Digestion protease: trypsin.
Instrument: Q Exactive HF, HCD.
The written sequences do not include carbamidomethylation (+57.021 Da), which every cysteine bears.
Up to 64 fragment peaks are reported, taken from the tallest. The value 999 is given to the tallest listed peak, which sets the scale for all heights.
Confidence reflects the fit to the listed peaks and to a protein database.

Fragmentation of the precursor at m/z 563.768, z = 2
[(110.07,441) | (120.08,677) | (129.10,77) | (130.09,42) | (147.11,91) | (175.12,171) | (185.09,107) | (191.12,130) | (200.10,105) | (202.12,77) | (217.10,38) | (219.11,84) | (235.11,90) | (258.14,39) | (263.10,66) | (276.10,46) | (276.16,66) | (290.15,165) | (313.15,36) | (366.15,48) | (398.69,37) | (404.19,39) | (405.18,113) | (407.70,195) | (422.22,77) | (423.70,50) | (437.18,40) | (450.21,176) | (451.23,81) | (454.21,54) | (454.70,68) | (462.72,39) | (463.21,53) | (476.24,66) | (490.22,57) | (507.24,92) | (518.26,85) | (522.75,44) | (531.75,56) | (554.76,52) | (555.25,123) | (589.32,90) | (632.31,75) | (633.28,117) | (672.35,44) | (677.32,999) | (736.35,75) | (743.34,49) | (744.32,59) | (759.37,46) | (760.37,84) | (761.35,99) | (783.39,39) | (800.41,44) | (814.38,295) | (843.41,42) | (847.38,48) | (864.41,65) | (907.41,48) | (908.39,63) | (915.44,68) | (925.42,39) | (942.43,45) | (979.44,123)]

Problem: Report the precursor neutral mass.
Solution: 1125.521 Da [(m/z − 1.00728) × 2].

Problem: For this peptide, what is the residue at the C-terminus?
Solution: R, arginine.

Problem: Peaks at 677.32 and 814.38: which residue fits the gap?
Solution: A residue mass of 137.06, that of histidine (H), matches the observed gap of 137.06.

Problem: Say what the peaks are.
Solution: y1+ 175.12, y3+ 451.23, y5+ 677.32, y6+ 814.38, y6++ 407.70, y7+ 942.43, y8++ 507.24, b2+ 185.09, b3+ 313.15, b4+ 450.21, y6-H2O++ 398.69, y7-NH3+ 925.42, y7-H2O++ 462.72, y7-NH3++ 463.21, b4-NH3++ 217.10, a4+ 422.22, precursor-H2O++ 554.76, precursor-NH3++ 555.25, int AQ 200.10, immonium H 110.07, immonium F 120.08

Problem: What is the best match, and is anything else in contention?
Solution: [+42.0106]-AAQHPEFER (99%)
Likely interfering peptide: FDQM[+15.9949]LAEEK, 2+, precursor 563.76. Ions: y1+ 147.11, b2+ 263.10, y2+ 276.16, y4+ 476.24, y5+ 589.32, y6+ 736.35, y7+ 864.41, y8+ 979.44